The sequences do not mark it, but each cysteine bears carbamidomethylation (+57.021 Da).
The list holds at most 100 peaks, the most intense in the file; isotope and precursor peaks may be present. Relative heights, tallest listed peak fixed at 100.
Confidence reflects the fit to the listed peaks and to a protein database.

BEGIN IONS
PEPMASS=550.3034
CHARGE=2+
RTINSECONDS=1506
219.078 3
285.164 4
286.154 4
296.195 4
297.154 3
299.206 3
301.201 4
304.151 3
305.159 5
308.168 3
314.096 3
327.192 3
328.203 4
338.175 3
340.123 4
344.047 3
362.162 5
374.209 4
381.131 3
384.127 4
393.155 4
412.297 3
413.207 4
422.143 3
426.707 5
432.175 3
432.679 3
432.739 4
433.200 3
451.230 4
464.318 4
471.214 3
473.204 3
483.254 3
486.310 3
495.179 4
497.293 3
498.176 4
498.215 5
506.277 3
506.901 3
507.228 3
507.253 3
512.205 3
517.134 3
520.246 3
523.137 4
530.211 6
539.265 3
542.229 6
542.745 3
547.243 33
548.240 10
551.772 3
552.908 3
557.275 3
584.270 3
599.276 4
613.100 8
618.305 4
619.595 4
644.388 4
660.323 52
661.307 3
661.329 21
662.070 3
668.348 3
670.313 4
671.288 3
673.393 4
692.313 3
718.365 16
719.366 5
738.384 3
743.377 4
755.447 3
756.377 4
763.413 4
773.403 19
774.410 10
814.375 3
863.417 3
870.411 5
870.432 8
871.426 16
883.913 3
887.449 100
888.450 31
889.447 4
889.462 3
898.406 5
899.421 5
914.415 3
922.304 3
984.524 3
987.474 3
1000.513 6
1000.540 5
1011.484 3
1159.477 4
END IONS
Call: VINLINEER, 99%
Modified residues: none; Chemical formula: C47H82N14O16; Calculated monoisotopic mass: 1098.6033 Da; Explained intensity: 47%; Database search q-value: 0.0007; Precursor neutral mass: 1098.592 Da
Peak assignments: 433.200 -> y3, 547.243 -> y4, 660.323 -> y5, 773.403 -> y6, 887.449 -> y7, 1000.540 -> y8, 530.211 -> y4-NH3, 756.377 -> y6-NH3, 870.432 -> y7-NH3, 299.206 -> a3, 661.329 -> y5 M+1, 774.410 -> y6 M+1, 888.450 -> y7 M+1, 889.447 -> y7 M+2

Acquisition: Conditions of this sample: organism: Macaca fascicularis; material: sperm. Proteins were cut into peptides with trypsin. The mass spectrometer was timsTOF Pro.